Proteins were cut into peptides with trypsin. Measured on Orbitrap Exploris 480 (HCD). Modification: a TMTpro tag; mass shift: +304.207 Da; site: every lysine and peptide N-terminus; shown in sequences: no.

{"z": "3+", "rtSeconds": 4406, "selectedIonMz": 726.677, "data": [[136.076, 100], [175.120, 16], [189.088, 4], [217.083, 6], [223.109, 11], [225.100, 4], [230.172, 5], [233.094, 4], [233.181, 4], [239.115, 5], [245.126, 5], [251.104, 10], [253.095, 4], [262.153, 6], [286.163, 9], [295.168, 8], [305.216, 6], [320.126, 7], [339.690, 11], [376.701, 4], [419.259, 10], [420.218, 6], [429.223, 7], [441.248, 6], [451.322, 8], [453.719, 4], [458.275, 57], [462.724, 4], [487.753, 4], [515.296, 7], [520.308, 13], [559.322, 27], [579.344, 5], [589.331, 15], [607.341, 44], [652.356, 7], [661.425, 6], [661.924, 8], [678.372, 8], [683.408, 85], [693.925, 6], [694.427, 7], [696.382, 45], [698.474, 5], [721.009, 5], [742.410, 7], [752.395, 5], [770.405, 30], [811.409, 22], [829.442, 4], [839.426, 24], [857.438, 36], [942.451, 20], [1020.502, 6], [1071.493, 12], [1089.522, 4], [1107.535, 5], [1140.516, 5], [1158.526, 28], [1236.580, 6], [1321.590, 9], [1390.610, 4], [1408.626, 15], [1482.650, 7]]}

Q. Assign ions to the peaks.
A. 136.076 [Imm-Y] | 175.120 [y1] | 189.088 [internal-TS] | 217.083 [internal-SE] | 223.109 [internal-SY-CO] | 225.100 [internal-DH-CO] | 233.094 [internal-SY-H2O] | 239.115 [internal-HT] | 245.126 [y2-NH3] | 251.104 [internal-SY] | 253.095 [internal-DH] | 262.153 [y2] | 305.216 [tag ion] | 339.690 [y6-H2O(2+)] | 419.259 [b1] | 441.248 [y4-NH3] | 458.275 [y4] | 462.724 [y8-H2O(2+)] | 520.308 [b2] | 559.322 [y5] | 579.344 [a3] | 589.331 [b3-H2O] | 607.341 [b3] | 678.372 [y6-H2O] | 696.382 [y6] | 721.009 [precursor-NH3(3+)] | 742.410 [a4] | 752.395 [b4-H2O] | 770.405 [b4] | 811.409 [y7] | 829.442 [a5] | 839.426 [b5-H2O] | 857.438 [b5] | 942.451 [y8] | 1020.502 [b6] | 1071.493 [y9] | 1089.522 [b7-H2O] | 1107.535 [b7] | 1140.516 [y10-H2O] | 1158.526 [y10] | 1236.580 [b8] | 1321.590 [y11] | 1390.610 [y12-H2O] | 1408.626 [y12] | 1482.650 [b10]

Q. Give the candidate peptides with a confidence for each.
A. NTSYSYSEMDHTPVSR, 0.99

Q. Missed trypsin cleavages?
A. The peptide contains none.